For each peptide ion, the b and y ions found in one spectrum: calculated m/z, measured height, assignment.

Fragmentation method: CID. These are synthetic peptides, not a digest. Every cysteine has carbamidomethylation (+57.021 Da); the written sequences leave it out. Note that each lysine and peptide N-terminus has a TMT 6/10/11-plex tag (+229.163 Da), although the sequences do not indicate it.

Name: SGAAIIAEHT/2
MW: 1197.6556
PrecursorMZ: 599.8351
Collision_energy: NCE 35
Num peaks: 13
257.124 14 y2
317.202 1 b1
386.167 3 y3
445.261 3 b3
457.204 8 y4
516.298 9 b4
540.306 100 b9^2
570.288 5 y5
629.382 32 b5
683.372 1 y6
742.466 32 b6
813.503 30 b7
942.546 95 b8

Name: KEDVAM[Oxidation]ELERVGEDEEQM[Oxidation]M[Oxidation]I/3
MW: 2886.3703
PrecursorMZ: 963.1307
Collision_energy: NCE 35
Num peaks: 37
358.739 4 b2^2
416.252 29 b3^2
426.173 10 y3
465.787 2 b4^2
501.305 6 b5^2
554.231 6 y4
574.823 2 b6^2
587.428 4 b1
639.344 10 b7^2
683.274 2 y5
695.886 10 b8^2
716.471 4 b2
760.408 20 b9^2
805.855 4 y13^2
812.316 12 y6
831.498 12 b3
838.458 41 b10^2
870.377 100 y14^2
887.992 41 b11^2
916.503 22 b12^2
927.343 6 y7
930.566 25 b4
943.894 6 y15^2
981.024 35 b13^2
1001.603 4 b5
1038.538 80 b14^2
1056.386 2 y8
1103.059 25 b15^2
1113.407 14 y9
1148.639 4 b6
1167.580 69 b16^2
1212.476 6 y10
1231.610 88 b17^2
1305.127 49 b18^2
1368.577 6 y11
1497.620 2 y12
1519.808 2 b9

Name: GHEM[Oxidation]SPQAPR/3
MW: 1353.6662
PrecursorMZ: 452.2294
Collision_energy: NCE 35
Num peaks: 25
175.119 9 y1
212.629 11 b2^2
272.172 19 y2
277.150 40 b3^2
284.664 49 y5^2
287.192 4 b1
328.180 9 y6^2
343.209 26 y3
350.668 62 b4^2
394.184 47 b5^2
401.697 6 y7^2
424.251 66 b2
442.710 28 b6^2
466.219 6 y8^2
471.267 17 y4
506.740 19 b7^2
534.748 4 y9^2
542.258 11 b8^2
553.293 23 b3
568.320 100 y5
590.785 4 b9^2
655.352 45 y6
700.329 6 b4
787.361 11 b5
802.388 6 y7

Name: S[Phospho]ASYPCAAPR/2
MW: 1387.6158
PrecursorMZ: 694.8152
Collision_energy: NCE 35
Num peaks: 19
272.172 14 y2
343.209 18 y3
397.169 22 b1
414.246 8 y4
417.700 5 y7^2
468.206 4 b2
496.735 1 y9^2
555.238 4 b3
574.277 8 y5
671.329 100 y6
718.301 14 b4
815.354 2 b5
834.393 32 y7
921.425 26 y8
975.384 6 b6
992.462 40 y9
1046.422 10 b7
1117.459 36 b8
1214.511 2 b9

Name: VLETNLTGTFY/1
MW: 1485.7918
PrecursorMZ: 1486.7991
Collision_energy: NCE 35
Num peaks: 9
442.323 7 b2
571.365 31 b3
672.413 23 b4
786.456 67 b5
899.540 82 b6
1000.588 76 b7
1057.609 38 b8
1158.568 100 y10
1305.725 63 b10

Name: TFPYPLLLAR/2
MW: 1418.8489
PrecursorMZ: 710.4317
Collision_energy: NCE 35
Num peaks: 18
246.156 1 y2
331.218 27 b1
341.734 3 y6^2
359.240 2 y3
472.324 2 y4
478.286 34 b2
545.326 1 y9^2
575.339 2 b3
585.408 2 y5
682.461 17 y6
738.402 32 b4
845.524 6 y7
942.577 100 y8
948.539 23 b6
1061.623 15 b7
1089.646 39 y9
1174.707 9 b8
1245.745 11 b9

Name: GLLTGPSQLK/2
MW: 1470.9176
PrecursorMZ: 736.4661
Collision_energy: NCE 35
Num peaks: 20
287.192 19 b1
376.276 41 y1
400.276 60 b2
401.255 5 y5^2
429.766 1 y6^2
489.360 29 y2
513.360 77 b3
614.407 70 b4
617.418 12 y3
671.429 44 b5
704.450 7 y4
768.482 1 b6
801.503 56 y5
855.514 8 b7
858.525 100 y6
959.572 92 y7
983.572 21 b8
1072.656 43 y8
1096.656 24 b9
1185.740 7 y9

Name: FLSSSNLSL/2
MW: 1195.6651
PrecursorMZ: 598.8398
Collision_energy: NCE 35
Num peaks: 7
219.134 7 y2
490.323 32 b2
533.293 100 y5
577.355 3 b3
707.357 1 y7
865.462 6 b6
978.546 21 b7

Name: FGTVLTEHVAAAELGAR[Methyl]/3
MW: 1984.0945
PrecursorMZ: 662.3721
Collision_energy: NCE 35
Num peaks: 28
317.193 4 y3
377.239 11 b1
430.277 10 y4
504.783 15 y10^2
535.308 4 b3
557.808 74 b8^2
559.320 15 y5
569.304 3 y11^2
607.343 54 b9^2
619.828 3 y12^2
630.357 22 y6
634.376 12 b4
642.861 28 b10^2
678.380 24 b11^2
701.394 29 y7
713.898 12 b12^2
747.460 9 b5
772.431 100 y8
778.420 18 b13^2
804.939 2 y16^2
834.962 7 b14^2
848.508 6 b6
863.472 4 b15^2
871.500 31 y9
898.991 1 b16^2
977.551 36 b7
1008.559 6 y10
1114.609 1 b8

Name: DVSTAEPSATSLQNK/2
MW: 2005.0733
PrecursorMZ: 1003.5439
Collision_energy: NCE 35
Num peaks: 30
345.197 9 b1
376.276 4 y1
444.266 8 b2
490.319 5 y2
531.298 7 b3
587.835 3 y9^2
618.377 8 y3
632.345 11 b4
703.382 20 b5
731.461 5 y4
818.493 10 y5
831.449 6 y14^2
832.425 77 b6
919.541 11 y6
929.478 3 b7
990.578 3 y7
1016.510 2 b8
1077.610 4 y8
1087.547 5 b9
1174.663 100 y9
1188.595 4 b10
1275.627 2 b11
1303.706 15 y10
1374.743 11 y11
1388.711 3 b12
1475.790 7 y12
1516.769 4 b13
1562.822 10 y13
1630.812 3 b14
1661.891 5 y14